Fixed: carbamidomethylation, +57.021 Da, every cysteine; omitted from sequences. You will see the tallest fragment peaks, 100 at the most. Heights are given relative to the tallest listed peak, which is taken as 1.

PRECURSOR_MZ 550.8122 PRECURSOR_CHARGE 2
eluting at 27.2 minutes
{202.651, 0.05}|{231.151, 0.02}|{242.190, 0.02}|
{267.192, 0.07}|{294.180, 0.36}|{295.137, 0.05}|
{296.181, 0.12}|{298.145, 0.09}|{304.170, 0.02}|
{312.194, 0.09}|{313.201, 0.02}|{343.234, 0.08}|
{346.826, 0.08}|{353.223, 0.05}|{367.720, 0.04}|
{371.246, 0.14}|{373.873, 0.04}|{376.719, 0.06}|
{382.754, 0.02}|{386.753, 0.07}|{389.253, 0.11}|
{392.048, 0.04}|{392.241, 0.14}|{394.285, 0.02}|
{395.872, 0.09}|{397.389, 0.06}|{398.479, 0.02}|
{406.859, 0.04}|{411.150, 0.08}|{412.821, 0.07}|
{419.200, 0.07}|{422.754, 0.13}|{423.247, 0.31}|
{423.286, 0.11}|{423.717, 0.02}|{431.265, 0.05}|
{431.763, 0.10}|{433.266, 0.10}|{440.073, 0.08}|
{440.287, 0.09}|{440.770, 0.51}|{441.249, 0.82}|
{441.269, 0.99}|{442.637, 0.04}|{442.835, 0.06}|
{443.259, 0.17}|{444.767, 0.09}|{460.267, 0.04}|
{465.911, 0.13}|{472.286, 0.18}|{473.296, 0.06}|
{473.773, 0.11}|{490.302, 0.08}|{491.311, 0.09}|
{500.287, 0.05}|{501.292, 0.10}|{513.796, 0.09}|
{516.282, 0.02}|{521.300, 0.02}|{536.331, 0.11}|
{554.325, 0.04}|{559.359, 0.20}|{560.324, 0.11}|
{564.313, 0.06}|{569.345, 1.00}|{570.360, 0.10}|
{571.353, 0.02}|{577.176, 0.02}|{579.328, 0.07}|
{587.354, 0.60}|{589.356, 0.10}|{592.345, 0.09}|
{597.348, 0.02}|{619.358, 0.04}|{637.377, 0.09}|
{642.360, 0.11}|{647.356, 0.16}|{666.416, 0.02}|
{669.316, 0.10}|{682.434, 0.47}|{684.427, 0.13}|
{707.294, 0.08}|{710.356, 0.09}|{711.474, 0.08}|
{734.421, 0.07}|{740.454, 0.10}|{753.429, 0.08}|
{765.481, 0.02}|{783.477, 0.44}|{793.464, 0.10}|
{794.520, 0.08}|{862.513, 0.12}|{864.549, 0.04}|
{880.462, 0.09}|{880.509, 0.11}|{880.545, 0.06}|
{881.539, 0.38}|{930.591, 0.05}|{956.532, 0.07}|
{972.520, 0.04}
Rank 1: GYPTIKFFK, 70%; else GYPTLKFFK, 25%
Marked peaks, taking the likeliest candidate:
y4	569.345
y3	441.249
internal PTIKF	587.354
y7++	440.770
y5	682.434
y6	783.477
y2	294.180
y6++	392.241
y7-H2O	862.513
internal IKF	389.253
b6-H2O	642.360
y7-H2O++	431.763
y8-NH3++	513.796
internal PTIK	440.287
internal PTI	312.194
internal TIKF	490.302
internal TIK	343.234
internal PTIKFF	734.421
b4	419.200
y7	880.545

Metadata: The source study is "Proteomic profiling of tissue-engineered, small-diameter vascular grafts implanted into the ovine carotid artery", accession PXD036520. Species sampled: Ovis aries. Protein cleavage by trypsin. The experiment used timsTOF Pro as its mass spectrometer.